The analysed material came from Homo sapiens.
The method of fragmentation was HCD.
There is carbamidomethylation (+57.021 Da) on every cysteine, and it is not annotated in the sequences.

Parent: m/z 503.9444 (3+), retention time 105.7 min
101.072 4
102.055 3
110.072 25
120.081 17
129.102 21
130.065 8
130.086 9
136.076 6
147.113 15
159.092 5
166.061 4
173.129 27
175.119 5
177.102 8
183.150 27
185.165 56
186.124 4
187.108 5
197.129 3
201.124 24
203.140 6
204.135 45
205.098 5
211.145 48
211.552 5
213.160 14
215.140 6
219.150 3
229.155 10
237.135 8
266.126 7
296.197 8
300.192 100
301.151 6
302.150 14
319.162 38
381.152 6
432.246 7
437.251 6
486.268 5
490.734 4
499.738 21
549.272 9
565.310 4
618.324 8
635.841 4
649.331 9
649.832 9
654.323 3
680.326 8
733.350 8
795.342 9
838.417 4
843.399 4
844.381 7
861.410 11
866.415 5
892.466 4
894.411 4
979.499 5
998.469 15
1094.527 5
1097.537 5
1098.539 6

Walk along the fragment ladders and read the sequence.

A neutral mass of 1508.811 Da follows from the precursor at m/z 503.9444 with charge 3+.

y series (read from the C-terminus; start 19.018, water plus a proton):
y1 147.113: +128.095 = K
y2 204.135: +57.022 = G
y3 319.162: +115.027 = possibly D
y4 432.246: +113.084 = L/I
y5 618.324: +186.078 = W
y6 733.350: +115.026 = D
y7 861.410: +128.060 = Q
y8 998.469: +137.059 = H
y9 1097.537: +99.068 = V
Gap from the last y ion to MH+: 412.28 = a gap of unknown composition

These singly charged ions give only part of the sequence: (412.28 Da)VHQDWL(115.027 Da)GK. Any L could be I.

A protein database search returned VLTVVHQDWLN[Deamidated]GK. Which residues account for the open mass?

- VLTV: calculated 412.269, observed 412.28
- N[Deamidated]: calculated 115.027, observed 115.027
Peptide mass: 1508.799 Da (calculated).

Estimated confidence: strong, 90%
Assignments: 101.07: immonium Q, 110.07: immonium H, 129.10: y1-H2O, 130.09: y1-NH3, 147.11: y1, 159.09: immonium W, 173.13: internal-TV-CO, 185.17: a2, 186.12: y2-H2O, 187.11: y2-NH3, 197.13: internal-LT-H2O, 201.12: internal-TV, 204.14: y2, 213.16: b2, 215.14: internal-LT, 237.14: internal-VH, 266.13: internal-HQ, 296.20: b3-H2O, 300.19: internal-TVV, 301.15: y5-NH3^2+, 319.16: y3, 381.15: internal-HQD, 432.25: y4, 437.25: internal-TVVH, 490.73: y8-H2O^2+, 499.74: y8^2+, 549.27: y9^2+, 618.32: y5, 649.33: y11^2+, 649.83: y11^2+ 13C, 733.35: y6, 843.40: y7-H2O, 844.38: y7-NH3, 861.41: y7, 998.47: y8, 1097.54: y9, 1098.54: y9 13C